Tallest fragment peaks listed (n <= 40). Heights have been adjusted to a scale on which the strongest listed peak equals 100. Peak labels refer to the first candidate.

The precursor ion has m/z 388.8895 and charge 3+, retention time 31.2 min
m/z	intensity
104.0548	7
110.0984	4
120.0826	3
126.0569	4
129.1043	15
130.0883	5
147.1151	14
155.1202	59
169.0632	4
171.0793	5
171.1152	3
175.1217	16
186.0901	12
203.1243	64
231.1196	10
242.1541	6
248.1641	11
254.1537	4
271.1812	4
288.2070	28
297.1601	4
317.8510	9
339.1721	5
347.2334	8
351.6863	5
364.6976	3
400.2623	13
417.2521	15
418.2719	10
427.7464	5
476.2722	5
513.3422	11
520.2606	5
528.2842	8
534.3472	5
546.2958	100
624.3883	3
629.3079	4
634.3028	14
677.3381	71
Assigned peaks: 129.1043 -> y1-18, 634.3028 -> b5, 147.1151 -> y1, 400.2623 -> y4-18, 513.3422 -> y5-18, 248.1641 -> y2, 418.2719 -> y4, 347.2334 -> y3, 130.0883 -> y1-17, 520.2606 -> b4, 120.0826 -> immonium F
Peptide: FRSENLAVTK 0.99
Molecular formula: C51H85N15O16
Theoretical neutral mass: 1163.6299 Da
Share of listed intensity explained: 19%
Backbone bonds with an ion: 6 of 9
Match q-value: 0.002
Protein match: DNA-directed RNA polymerase subunit beta (rpoB, A0A1D2JV75)
Precursor neutral mass: 1163.647 Da

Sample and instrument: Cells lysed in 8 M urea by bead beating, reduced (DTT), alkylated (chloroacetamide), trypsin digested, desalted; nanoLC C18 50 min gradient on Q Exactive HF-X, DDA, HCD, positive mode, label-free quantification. Recorded for this sample: material: bacterial cells; medium: meat simulation medium; time: exponential growth phase. The digest was prepared with trypsin. Instrument: Q Exactive HF-X, HCD.